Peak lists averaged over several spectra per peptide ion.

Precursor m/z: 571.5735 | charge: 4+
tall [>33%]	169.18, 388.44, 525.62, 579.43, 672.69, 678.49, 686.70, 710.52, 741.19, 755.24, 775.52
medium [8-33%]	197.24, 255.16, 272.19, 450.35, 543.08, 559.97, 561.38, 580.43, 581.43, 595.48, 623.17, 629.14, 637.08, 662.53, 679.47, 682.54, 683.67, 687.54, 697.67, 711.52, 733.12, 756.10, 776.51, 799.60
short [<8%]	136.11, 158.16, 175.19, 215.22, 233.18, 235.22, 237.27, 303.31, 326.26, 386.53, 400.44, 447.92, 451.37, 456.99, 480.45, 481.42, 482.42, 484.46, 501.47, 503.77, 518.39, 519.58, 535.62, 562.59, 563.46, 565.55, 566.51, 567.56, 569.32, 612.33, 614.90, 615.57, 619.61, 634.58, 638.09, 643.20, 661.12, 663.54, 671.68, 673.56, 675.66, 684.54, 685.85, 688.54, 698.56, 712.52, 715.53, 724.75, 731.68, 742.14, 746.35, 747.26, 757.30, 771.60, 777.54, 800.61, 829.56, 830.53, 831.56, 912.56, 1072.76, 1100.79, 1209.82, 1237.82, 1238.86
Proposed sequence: DRPLVEPRPVIVHPVEFAGR [0.99]
PTMs: none
Formula: C104H167N31O27
Monoisotopic mass: 2282.2648 Da
Order not shown by the fragments: D1-R2, P3-L4, V5-E6, P7-I11, A18-G19
Peaks accounted for: y1-NH3 at 158.16; y1 at 175.19; y2-NH3 at 215.22; b2-NH3 at 255.16; b2 at 272.19; y3 at 303.31; y7 2+ at 388.44; y4 at 450.35; y4 M+1 at 451.37; b4 at 482.42; y14 3+ at 525.62; y5-H2O at 561.38; y5 at 579.43; b11 2+ at 637.08; y6 at 678.49; y6 M+1 at 679.47; a6 at 682.54; b12 2+ at 686.70; b6 at 710.52; b6 M+1 at 711.52; b13 2+ at 755.24; y7 at 775.52; y7 M+1 at 776.51; y8 at 912.56

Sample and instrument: The origin of the sample is Zea mays. For these spectra the fragmentation method was HCD. Low-resolution MS/MS; allow 0.5 m/z on fragment masses.